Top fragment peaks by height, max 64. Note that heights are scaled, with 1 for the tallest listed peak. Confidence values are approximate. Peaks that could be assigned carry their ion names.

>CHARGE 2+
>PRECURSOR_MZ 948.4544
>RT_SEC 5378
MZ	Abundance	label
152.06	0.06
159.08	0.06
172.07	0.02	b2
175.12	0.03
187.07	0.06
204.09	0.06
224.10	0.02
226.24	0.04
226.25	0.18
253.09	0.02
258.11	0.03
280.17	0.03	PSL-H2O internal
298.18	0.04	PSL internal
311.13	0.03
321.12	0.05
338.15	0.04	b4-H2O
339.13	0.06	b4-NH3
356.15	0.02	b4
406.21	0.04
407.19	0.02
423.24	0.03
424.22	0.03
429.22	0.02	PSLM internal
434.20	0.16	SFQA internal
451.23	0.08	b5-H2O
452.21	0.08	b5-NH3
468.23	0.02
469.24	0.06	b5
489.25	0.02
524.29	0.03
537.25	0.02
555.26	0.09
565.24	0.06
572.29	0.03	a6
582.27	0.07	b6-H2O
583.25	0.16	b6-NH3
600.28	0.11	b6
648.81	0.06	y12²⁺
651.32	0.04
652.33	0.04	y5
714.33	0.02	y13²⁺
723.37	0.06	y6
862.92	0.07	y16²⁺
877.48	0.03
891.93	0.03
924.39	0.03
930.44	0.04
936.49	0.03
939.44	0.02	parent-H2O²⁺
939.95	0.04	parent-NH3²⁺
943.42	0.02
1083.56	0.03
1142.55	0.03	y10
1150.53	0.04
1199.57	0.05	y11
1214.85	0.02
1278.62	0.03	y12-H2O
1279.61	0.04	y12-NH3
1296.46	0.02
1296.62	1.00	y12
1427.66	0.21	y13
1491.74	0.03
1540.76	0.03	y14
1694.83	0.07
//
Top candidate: NGPSLMPGGSFQAYDNIK
Confidence in the match: fairly high, 90%
PTMs: none
Theoretical neutral mass: 1894.8883 Da
Precursor mass error: +3.1 ppm
Bonds covered: 8 of 17
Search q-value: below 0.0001
Order not shown by the fragments: N1-G2, P3-S4, G9-Q12, Y14-K18

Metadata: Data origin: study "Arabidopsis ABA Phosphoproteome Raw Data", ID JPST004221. Sample species: Arabidopsis thaliana. Recorded for this sample: strain: Col-0; genotype: wild type; material: root; treatment: abscisic acid (ABA); dose: 50 µM; time: 0 min; extract: phosphopeptide enrichment (HAMMOC). The proteins underwent trypsin digestion. Spectra from Q Exactive, fragmentation method HCD.